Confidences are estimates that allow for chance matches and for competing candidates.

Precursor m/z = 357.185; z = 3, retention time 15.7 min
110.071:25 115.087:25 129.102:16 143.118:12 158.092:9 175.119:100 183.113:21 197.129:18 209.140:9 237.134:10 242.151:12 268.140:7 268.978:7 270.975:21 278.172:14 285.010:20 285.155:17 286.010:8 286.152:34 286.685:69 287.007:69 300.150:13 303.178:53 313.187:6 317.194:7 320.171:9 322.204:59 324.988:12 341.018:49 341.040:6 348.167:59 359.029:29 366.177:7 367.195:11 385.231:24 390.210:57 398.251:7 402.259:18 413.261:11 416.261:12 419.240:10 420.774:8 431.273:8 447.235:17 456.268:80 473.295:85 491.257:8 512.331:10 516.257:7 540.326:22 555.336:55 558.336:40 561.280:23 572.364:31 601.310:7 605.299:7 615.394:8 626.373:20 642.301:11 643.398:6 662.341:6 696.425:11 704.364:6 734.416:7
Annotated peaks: y1 +R = 175.119; y2 +Q = 303.178; y3 +S = 390.210; y4 +T = 491.257; y5 +N = 605.299; y6 +V = 704.364; b3 +EVH = 366.177; y1-NH3 = 158.092; y2-NH3 = 286.152; b3-H2O = 348.167; b4-H2O = 447.235; b5-H2O = 561.280; immonium H = 110.071
Peptide call: EVHVNTSQR
Match probability: 99%
Modifications: none; Formula: C43H72N16O16; Monoisotopic mass: 1068.5312 Da; Intensity explained: 28%; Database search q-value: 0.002; Protein's organism: Homo sapiens; Neutral mass: 1068.533 Da; Order not shown by the fragments: E1-H3

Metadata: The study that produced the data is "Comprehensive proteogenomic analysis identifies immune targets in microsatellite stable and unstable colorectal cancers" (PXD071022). The sample was sourced from Homo sapiens. Protease treatment was omitted before the peptides were measured. Data acquired on Orbitrap Ascend.